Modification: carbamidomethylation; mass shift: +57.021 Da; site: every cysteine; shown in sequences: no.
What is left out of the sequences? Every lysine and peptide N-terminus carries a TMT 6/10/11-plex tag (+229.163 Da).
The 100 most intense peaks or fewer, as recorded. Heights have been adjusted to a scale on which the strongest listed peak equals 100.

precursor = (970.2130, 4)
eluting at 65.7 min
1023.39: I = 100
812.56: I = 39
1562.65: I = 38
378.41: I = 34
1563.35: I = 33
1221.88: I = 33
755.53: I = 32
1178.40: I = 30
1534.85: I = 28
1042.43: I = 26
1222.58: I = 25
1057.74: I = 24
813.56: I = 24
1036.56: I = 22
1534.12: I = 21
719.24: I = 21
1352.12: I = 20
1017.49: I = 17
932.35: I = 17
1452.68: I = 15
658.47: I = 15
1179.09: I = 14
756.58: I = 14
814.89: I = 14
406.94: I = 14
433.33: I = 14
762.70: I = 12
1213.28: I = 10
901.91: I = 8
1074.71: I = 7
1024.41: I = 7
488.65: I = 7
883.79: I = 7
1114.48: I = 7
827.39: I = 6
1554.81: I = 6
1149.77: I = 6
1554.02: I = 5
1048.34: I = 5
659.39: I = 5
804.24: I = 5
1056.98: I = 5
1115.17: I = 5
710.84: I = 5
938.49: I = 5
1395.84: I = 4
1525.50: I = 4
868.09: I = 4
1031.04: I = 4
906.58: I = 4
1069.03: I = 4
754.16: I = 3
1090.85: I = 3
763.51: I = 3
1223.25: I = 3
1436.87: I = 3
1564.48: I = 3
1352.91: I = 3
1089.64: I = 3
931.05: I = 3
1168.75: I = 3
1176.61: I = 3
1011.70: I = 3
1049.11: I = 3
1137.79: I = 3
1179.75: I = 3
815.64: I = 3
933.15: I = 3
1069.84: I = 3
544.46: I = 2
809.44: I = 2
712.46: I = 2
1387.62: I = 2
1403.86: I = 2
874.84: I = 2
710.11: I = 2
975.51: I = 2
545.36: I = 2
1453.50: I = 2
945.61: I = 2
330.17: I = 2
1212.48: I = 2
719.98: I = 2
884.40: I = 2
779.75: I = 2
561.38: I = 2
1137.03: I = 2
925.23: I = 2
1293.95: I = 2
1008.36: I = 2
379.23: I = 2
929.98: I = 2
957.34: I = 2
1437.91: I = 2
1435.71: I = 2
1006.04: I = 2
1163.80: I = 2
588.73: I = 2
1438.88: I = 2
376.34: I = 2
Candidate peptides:
#1 PSYGSGYQSHQGQQQSYNQSPYSNYGPPQGK | 99%
Modified residues: only the fixed ones | Theoretical neutral mass: 3876.8134 Da | Explained intensity: 39% | Backbone bonds with an ion: 10 of 30 | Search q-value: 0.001 | Source protein: Interleukin enhancer-binding factor 3 (ILF3, Q12906) | Protein positions: 743-773 | Protein's organism: Homo sapiens | Stretches of unproven order: P1-Q15, S16-Q19, P21-Y22, N24-Y25, P28-Q29
Peak annotations: 376.34 y1, 378.41 y5++, 406.94 y6++, 433.33 y2, 658.47 y4, 659.39 y4 13C, 719.24 y11++, 755.53 y5, 756.58 y5 13C, 762.70 y12++, 812.56 y6, 813.56 y6 13C, 932.35 b15++, 1089.64 y8, 1176.61 y9, 1178.40 b19++, 1221.88 b20++, 1436.87 y11, 1437.91 y11 13C, 1534.12 b25++, 1562.65 b26++

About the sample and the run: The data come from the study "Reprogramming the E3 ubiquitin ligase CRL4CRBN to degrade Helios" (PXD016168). The sample is from Homo sapiens. The sample: run type: fraction series; strain: Jurkat; material: cells; health: T-cell acute lymphoblastic leukemia cell line; time: 4 hours; tmt channels: vehicle (DMSO) x3, ALV1 1 µM, ALV2 1 µM; fraction: 18. Proteolysis: trypsin. Fragment spectra were generated by CID and measured on Orbitrap Fusion Lumos. Fragments were measured at unit resolution, so match them within 0.5 m/z.